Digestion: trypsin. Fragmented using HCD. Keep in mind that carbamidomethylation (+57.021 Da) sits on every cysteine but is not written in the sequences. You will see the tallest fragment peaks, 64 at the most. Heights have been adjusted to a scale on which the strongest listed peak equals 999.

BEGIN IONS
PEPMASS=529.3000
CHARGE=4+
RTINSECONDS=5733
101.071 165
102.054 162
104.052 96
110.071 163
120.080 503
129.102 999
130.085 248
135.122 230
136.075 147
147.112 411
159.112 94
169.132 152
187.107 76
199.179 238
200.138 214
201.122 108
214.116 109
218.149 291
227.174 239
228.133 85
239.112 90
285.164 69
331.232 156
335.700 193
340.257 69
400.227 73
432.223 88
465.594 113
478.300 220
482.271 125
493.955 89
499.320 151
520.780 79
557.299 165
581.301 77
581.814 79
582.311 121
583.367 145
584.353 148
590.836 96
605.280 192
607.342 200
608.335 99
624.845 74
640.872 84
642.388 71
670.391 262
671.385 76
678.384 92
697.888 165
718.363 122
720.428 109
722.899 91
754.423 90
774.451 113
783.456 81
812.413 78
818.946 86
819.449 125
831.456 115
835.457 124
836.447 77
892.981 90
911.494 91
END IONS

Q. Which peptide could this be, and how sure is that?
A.
#1 ANLRKSPVAKDVDLEFLAK 99%

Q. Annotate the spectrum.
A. E immonium 102.054, F immonium 120.080, y1-H2O 129.102, y1-NH3 130.085, y1 147.112, y2-H2O 200.138, y2-NH3 201.122, y2 218.149, y3 331.232, b6++ 335.700, b13+++ 465.594, y4 478.300, y13+++ 482.271, b5 583.367, b11++ 590.836, y5 607.342, y11++ 624.845, b6 670.391, b13++ 697.888, y6 720.428, y13++ 722.899, b14++ 754.423, b15++ 818.946, b15++ isotope 819.449, y7 835.457

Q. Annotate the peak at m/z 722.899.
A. The peak at m/z 722.899 is assigned to y13++, which represents the last 13 residues (PVAKDVDLEFLAK), charge 2+.

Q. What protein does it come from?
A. Transitional endoplasmic reticulum ATPase (VCP, P55072), residues 659 to 677.